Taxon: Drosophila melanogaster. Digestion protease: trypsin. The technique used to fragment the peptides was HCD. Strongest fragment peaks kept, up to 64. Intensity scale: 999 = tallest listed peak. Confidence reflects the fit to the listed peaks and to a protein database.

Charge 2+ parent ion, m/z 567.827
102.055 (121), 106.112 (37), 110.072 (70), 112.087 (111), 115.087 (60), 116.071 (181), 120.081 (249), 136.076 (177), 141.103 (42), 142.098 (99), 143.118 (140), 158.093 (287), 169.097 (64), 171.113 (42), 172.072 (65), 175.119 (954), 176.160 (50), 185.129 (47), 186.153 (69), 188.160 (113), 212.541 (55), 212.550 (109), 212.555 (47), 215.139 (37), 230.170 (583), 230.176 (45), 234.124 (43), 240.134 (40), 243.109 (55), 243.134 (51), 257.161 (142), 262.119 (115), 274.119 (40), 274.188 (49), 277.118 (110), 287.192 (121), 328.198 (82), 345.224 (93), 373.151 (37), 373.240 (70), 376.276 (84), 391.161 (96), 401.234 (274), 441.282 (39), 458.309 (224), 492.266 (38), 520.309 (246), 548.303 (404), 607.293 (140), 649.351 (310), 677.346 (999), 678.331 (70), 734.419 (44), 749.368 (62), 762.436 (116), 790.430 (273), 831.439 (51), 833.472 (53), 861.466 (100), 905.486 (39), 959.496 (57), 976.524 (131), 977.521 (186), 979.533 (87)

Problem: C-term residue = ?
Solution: It is arginine (R).

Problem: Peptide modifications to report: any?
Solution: Yes, this peptide carries a TMT 6/10/11-plex tag on the N-terminus.

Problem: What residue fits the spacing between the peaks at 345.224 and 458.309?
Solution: Difference 113.085, in line with leucine or isoleucine (L/I) (residue mass 113.084).

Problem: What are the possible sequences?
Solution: (+229.16)-GNFELAVR 99%

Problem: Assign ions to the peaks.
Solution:
* 102.055 = imm E
* 112.087 = imm R-17
* 120.081 = imm F
* 143.118 = int AV-28
* 158.093 = y(1)-17
* 171.113 = int AV
* 175.119 = y(1)
* 185.129 = int LA
* 215.139 = int EL-28
* 230.170 = intact tag
* 234.124 = int NF-28
* 243.134 = int EL
* 257.161 = y(2)-17
* 262.119 = int NF
* 274.188 = y(2)
* 277.118 = int FE
* 287.192 = b(1)
* 328.198 = y(3)-17
* 345.224 = y(3)
* 373.151 = int NFE-18
* 373.240 = a(2)
* 391.161 = int NFE
* 401.234 = b(2)
* 441.282 = y(4)-17
* 458.309 = y(4)
* 520.309 = a(3)
* 548.303 = b(3)
* 649.351 = a(4)
* 677.346 = b(4)
* 734.419 = y(6)
* 762.436 = a(5)
* 790.430 = b(5)
* 831.439 = y(7)-17
* 833.472 = a(6)
* 861.466 = b(6)

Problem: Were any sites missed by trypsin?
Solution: No, none.

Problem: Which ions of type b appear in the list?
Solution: b1, b2, b3, b4, b5 and b6.

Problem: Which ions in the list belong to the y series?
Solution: y1, y2, y3, y4 and y6.